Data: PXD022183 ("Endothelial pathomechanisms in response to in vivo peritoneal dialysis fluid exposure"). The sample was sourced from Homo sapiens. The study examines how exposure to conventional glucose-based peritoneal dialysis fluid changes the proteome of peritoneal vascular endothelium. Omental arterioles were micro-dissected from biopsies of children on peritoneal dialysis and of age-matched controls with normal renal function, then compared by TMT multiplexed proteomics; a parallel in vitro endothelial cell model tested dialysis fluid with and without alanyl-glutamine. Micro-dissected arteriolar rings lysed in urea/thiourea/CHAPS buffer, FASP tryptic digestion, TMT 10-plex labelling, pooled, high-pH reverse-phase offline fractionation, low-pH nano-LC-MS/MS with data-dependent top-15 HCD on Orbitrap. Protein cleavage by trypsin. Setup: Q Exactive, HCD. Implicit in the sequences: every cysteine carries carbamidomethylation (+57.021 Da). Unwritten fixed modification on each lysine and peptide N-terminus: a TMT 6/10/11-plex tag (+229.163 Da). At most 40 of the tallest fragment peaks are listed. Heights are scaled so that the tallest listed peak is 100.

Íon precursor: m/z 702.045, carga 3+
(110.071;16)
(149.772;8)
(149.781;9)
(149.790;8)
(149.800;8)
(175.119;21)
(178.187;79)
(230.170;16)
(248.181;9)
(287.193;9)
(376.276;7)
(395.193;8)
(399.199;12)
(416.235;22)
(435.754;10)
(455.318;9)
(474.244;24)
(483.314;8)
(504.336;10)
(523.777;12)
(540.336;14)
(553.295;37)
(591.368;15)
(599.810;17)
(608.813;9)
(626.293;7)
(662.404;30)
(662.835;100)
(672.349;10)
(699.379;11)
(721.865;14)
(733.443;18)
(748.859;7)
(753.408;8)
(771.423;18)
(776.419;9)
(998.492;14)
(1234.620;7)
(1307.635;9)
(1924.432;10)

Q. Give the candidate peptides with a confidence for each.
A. ADHPPAEVTSHAASGAK
Confidence: 0.99
Lower-ranked matches: nothing close

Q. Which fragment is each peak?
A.
376.276	y1+
504.336	y3+
591.368	y4+
662.404	y5+
733.443	y6+
435.754	y7++
776.419	y14++
416.235	b2+
553.295	b3+
474.244	b7++
523.777	b8++
1234.620	b10+
721.865	b12++
608.813	b10-H2O++
395.193	PPAE internal
110.071	immonium H
230.170	whole tag

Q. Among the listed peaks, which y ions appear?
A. y1, y3, y4, y5, y6, y7 and y14.

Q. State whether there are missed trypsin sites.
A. Count: 0.